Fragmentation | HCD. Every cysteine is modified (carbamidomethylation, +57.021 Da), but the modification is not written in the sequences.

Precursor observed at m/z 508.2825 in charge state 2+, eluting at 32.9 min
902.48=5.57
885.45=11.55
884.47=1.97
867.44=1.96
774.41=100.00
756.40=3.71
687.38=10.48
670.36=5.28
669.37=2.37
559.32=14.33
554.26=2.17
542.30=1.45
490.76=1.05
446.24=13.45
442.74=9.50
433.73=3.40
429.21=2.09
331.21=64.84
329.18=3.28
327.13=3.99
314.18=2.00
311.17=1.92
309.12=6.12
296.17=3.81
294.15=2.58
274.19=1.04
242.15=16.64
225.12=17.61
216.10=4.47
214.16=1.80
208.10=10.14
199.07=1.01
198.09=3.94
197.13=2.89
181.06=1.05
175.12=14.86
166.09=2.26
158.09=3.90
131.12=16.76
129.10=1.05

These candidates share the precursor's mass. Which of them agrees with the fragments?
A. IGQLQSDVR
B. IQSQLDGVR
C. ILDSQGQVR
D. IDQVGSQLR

Choose B, IQSQLDGVR.

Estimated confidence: 99%
Fragment matches: 774.41 [y_7]; 331.21 [y_3]; 225.12 [b_2-NH3]; 242.15 [b_2]; 175.12 [y_1]; 559.32 [y_5]; 446.24 [y_4]; 885.45 [y_8-NH3]; 687.38 [y_6]; 442.74 [y_8-H2O^2+]; 902.48 [y_8]; 670.36 [y_6-NH3]; 216.10 [internal QS]; 198.09 [internal QS-H2O]; 158.09 [y_1-NH3]; 756.40 [y_7-H2O]; 329.18 [b_3]; 669.37 [y_6-H2O]; 429.21 [y_4-NH3]; 314.18 [y_3-NH3]; 884.47 [y_8-H2O]; 311.17 [b_3-H2O]; 214.16 [a_2]; 542.30 [y_5-NH3]; 274.19 [y_2]